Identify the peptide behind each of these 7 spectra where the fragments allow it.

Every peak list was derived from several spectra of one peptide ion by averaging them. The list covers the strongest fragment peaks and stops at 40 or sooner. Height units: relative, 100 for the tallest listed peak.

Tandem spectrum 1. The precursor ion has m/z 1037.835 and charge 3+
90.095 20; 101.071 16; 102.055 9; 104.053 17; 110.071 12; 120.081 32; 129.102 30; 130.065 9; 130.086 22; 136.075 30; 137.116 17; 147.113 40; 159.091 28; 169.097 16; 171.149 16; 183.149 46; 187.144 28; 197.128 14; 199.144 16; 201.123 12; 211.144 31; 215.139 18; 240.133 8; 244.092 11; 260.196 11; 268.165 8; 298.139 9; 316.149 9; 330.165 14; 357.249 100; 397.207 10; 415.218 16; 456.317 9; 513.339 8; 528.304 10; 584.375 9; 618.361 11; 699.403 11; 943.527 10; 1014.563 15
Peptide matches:
* VVSEITESN[Deamidated]GSSSMASVCGASLALMDAGVPIK | 90%
Assignments: {"E immonium": 102.06, "M immonium": 104.05, "y1-H2O": 129.10, "y1-NH3": 130.09, "y1": 147.11, "a2": 171.15, "internal PI-CO": 183.15, "internal IT-CO": 187.14, "internal VP": 197.13, "b2": 199.14, "internal SL": 201.12, "internal PI": 211.14, "internal IT": 215.14, "internal DAG": 244.09, "y2": 260.20, "b3-H2O": 268.17, "internal VSE-H2O": 298.14, "internal VSE": 316.15, "internal SEI": 330.17, "y3": 357.25, "b4-H2O": 397.21, "b4": 415.22, "y4": 456.32, "y5": 513.34, "b5": 528.30, "y6": 584.38, "y7": 699.40, "y9": 943.53, "y10": 1014.56}

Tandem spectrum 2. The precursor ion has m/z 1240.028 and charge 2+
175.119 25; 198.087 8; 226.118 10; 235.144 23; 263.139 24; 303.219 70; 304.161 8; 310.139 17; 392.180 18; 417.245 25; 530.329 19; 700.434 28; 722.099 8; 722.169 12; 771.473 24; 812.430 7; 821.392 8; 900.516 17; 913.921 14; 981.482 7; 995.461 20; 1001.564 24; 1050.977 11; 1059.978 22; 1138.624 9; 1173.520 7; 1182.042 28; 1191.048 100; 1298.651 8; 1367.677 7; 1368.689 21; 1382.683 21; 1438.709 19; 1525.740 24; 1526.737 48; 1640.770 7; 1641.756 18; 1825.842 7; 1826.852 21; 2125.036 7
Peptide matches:
* VYEYN[Deamidated]ADSAS[Phospho]C[Carbamidomethyl]HTEAGLILER | 95%
Assignments: {"y1": 175.12, "a2": 235.14, "b2": 263.14, "y2": 304.16, "b3": 392.18, "y3": 417.25, "y4": 530.33, "y6": 700.43, "y7": 771.47, "y8": 900.52, "y17-H3PO4++": 913.92, "y18-H3PO4++": 995.46, "y9": 1001.56, "y19-H3PO4++": 1059.98, "y10": 1138.62, "precursor-H3PO4++": 1191.05, "y11": 1298.65, "y12-H3PO4": 1367.68, "y13-H3PO4": 1438.71, "y14-H3PO4": 1525.74, "y15-H3PO4": 1640.77}

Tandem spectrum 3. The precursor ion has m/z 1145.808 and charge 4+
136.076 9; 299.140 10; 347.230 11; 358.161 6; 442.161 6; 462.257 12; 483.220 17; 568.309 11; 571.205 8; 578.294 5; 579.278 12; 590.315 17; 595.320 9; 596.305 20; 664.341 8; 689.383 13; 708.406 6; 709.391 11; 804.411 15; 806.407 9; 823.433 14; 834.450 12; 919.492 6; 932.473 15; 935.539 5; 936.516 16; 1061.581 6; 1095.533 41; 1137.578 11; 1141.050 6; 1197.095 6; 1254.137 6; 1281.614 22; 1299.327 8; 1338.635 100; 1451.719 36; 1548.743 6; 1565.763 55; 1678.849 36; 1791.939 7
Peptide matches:
* YYDELPTEGN[Deamidated]EHGQAFRDVELEKELLIEAQN[Deamidated]LGLGAQFGGK | 30%
* YYDELPTEGN[Deamidated]EHGQ[Deamidated]AFRDVELEKELLIEAQNLGLGAQFGGK | 10%
* YYDELPTEGN[Deamidated]EHGQAFRDVELEKELLIEAQ[Deamidated]NLGLGAQFGGK | 10%
* something else | 50%
Assignments, assuming the first: {"Y immonium": 136.08, "a2": 299.14, "b3": 442.16, "b4": 571.21, "y6-NH3": 590.32, "y7": 664.34, "y9": 834.45}

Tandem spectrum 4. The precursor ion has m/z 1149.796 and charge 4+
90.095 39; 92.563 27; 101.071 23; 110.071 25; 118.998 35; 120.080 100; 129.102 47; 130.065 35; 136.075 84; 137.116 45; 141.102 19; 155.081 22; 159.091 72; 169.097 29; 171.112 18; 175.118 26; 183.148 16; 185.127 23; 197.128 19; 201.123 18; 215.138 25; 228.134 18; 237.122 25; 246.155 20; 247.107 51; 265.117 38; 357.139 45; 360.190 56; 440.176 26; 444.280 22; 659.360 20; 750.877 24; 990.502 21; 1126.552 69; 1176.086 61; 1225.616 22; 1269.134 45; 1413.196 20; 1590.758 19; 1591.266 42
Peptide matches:
* YTILDN[Deamidated]GSFTSCLPGSDTWSVVGSEIIHDREEQVAEIWNAR | 90%
Assignments: {"Q immonium": 101.07, "H immonium": 110.07, "F immonium": 120.08, "Y immonium": 136.08, "internal PG": 155.08, "W immonium": 159.09, "internal VA": 171.11, "y1": 175.12, "internal TI-H2O": 197.13, "internal TI": 215.14, "internal QV": 228.13, "a2": 237.12, "y2": 246.16, "b2-H2O": 247.11, "b2": 265.12, "internal PGSD": 357.14, "y5": 659.36, "y12++": 750.88, "y19++": 1126.55, "y20++": 1176.09, "y21++": 1225.62, "y22++": 1269.13, "y28++": 1590.76, "y28++ isotope": 1591.27}

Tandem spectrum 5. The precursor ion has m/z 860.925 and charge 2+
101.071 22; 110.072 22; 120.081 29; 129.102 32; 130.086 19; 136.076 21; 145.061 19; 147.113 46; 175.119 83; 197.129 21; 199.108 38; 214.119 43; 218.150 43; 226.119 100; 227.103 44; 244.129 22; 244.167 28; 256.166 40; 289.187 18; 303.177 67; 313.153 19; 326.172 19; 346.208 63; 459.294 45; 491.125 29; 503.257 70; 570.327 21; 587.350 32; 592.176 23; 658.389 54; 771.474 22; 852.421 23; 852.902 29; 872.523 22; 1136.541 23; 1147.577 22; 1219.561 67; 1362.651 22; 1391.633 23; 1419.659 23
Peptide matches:
* GSVNPEC[Hex]TLAQLGAAK | 99%
Assignments: {"Q immonium": 101.07, "y1-H2O": 129.10, "y1-NH3": 130.09, "b2": 145.06, "y1": 147.11, "y2": 218.15, "b3-H2O": 226.12, "b3": 244.13, "y3": 289.19, "y4": 346.21, "y5": 459.29, "y6-NH3": 570.33, "y6": 587.35, "y7": 658.39, "y8": 771.47, "y9": 872.52}

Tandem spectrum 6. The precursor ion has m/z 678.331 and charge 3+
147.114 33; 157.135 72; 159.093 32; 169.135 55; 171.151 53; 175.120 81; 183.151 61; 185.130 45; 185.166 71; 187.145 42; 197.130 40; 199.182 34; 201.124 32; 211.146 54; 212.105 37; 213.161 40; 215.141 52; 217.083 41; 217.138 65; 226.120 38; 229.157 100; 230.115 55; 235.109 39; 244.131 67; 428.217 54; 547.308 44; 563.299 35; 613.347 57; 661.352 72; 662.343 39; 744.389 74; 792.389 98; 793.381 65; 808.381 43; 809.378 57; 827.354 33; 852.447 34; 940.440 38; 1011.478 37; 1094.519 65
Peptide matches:
* VVGDHMGMLATIM[Oxidation]NGLAMR | 85%
* something else | 15%
Assignments: {"a2": 171.15, "y1": 175.12, "y5": 547.31, "y6": 661.35, "y7-CH4SO": 744.39, "y7": 808.38, "b8": 827.35, "b9": 940.44, "b10": 1011.48, "b11-H2O": 1094.52}

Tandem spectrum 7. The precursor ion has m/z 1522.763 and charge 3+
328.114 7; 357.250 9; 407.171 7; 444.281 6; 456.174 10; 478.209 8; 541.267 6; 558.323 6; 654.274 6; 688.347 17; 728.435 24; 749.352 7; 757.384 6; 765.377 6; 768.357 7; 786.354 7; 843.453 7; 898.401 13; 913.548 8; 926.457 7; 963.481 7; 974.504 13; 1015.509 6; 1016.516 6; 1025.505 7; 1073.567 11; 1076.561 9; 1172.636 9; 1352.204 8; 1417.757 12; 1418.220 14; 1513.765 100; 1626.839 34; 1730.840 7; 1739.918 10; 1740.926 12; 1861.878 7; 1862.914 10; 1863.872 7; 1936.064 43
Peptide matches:
* YWGAPIPMVTLEDGTVMPTPDDQLPVILPEDVVM[Oxidation]DGITSPIK | 60%
* something else | 40%
Assignments: {"y3": 357.25, "b3": 407.17, "y4": 444.28, "b4": 478.21, "b6": 688.35, "b9": 1015.51, "b9 isotope": 1016.52, "y10": 1076.56, "b16": 1730.84, "b17": 1861.88}

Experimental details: The sample was sourced from Escherichia coli. Fragmentation mode: HCD.